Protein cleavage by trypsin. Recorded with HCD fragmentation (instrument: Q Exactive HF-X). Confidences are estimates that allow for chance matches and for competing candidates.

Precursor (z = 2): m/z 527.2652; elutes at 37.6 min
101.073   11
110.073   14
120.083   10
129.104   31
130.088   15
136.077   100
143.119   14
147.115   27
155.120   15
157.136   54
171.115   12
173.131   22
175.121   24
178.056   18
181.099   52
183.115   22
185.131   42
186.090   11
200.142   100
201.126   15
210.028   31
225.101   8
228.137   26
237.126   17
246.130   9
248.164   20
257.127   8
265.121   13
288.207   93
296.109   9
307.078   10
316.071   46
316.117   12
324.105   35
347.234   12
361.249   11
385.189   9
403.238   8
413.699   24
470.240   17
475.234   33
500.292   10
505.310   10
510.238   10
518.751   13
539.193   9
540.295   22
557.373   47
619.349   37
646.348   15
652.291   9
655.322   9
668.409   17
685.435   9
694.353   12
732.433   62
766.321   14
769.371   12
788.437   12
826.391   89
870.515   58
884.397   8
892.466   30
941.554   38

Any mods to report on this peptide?
Negative.

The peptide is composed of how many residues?
Residues: 9.

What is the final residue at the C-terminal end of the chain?
R = arginine.

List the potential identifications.
NLGNDHDIR
Conf.: 0.99

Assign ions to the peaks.
175.121 = y1 +R, 288.207 = y2 +I, 403.238 = y3 +D, 540.295 = y4 +H, 655.322 = y5 +D, 769.371 = y6 +N, 385.189 = y6++, 826.391 = y7 +G, 413.699 = y7++, 470.240 = y8++ +L, 228.137 = b2 +NL, 766.321 = b7, 200.142 = a2, 518.751 = precursor-NH3++, 110.073 = imm H

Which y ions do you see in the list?
y1, y2, y3, y4, y5, y6, y7 and y8.

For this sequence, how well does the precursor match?
Referenced to the computed m/z of 527.2572, the error is +15.1 ppm.

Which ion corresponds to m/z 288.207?
Peak at m/z 288.207, assigned y2: the last 2 residues (IR), charge 1+.